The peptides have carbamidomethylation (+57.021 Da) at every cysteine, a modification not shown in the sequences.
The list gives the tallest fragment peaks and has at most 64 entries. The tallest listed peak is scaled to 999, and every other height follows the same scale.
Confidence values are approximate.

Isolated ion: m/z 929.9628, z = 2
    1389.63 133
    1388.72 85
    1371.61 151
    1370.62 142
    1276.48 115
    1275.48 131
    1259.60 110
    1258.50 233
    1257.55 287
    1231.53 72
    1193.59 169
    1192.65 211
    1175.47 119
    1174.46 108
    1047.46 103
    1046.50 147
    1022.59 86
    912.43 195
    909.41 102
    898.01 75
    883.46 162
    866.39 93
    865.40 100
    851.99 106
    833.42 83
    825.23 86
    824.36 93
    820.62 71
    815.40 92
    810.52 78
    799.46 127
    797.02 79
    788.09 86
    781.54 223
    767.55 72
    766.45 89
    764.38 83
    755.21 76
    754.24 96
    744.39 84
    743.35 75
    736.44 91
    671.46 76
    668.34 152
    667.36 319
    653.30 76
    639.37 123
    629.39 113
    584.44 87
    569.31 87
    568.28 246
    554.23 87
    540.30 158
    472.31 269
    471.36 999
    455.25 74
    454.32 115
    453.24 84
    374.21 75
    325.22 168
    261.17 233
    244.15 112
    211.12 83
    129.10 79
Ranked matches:
1. ISDDHVSEYQTIPLNK - 99%
PTMs: none
Elemental formula: C81H127N21O29
Precursor mass error: +0.1 ppm
Intensity explained: 63%
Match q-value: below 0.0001
Organism: Arabidopsis thaliana
Peak identities: 261.17 is y2, 374.21 is y3, 471.36 is y4, 584.44 is y5, 1192.65 is y10, 568.28 is b5, 667.36 is b6, 754.24 is b7, 883.46 is b8, 1046.50 is b9, 1174.46 is b10, 1275.48 is b11, 1388.72 is b12, 743.35 is b13(2+), 129.10 is y1-H2O, 244.15 is y2-NH3, 453.24 is y4-H2O, 454.32 is y4-NH3, 736.44 is b7-H2O, 865.40 is b8-H2O, 1257.55 is b11-H2O, 1370.62 is b12-H2O, 1371.61 is b12-NH3, 540.30 is a5, 639.37 is a6, 472.31 is y4 M+1, 569.31 is b5 M+1, 668.34 is b6 M+1, 1047.46 is b9 M+1, 1193.59 is y10 M+1, 1258.50 is b11-H2O M+1, 1276.48 is b11 M+1

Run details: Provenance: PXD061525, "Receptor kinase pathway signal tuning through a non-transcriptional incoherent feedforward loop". Sample organism: Arabidopsis thaliana. Sample details: treatment: CLE45 peptide; material: roots; dose: 20 nM; time: 3 h treatment; extract: anti-GFP immunoprecipitate, gel lane 15-250 kDa. Peptides were generated by digestion with trypsin. Tandem mass spectra were obtained on Orbitrap Fusion. Fragment masses are of low resolution, good to about 0.5 m/z.